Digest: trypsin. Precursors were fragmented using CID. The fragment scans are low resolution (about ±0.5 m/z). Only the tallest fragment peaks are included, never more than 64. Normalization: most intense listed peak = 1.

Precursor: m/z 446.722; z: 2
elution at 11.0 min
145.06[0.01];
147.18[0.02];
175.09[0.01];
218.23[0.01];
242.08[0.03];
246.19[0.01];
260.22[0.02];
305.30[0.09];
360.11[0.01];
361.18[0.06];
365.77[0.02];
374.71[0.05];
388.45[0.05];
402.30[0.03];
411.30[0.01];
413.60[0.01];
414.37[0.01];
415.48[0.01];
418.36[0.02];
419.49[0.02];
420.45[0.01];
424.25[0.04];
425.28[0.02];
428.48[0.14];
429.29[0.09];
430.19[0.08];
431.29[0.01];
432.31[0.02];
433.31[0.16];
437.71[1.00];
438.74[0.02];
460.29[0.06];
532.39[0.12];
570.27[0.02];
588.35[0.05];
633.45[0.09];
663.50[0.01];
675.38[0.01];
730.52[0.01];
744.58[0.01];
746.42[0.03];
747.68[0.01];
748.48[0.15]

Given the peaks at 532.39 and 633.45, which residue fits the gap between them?
The distance between the peaks is 101.06, which fits the residue mass of threonine (T), 101.05.

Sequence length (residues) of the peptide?
9 residues long.

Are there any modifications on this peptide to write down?
Modifications to report: none.

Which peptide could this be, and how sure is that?
GSDTVQSAK
Conf.: 0.99

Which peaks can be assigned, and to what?
437.71 p-H2O++
433.31 y4
748.48 y7
532.39 y5
305.30 y3
633.45 y6
460.29 b5
361.18 b4
588.35 b6
374.71 y7++
242.08 b3-H2O
746.42 b8
260.22 b3
418.36 y8++
570.27 b6-H2O
432.31 a5

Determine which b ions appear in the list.
b3, b4, b5, b6 and b8.

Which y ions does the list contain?
y3, y4, y5, y6, y7 and y8.

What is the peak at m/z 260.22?
The identity of the m/z 260.22 peak is b3: the first 3 residues (GSD), charge 1+.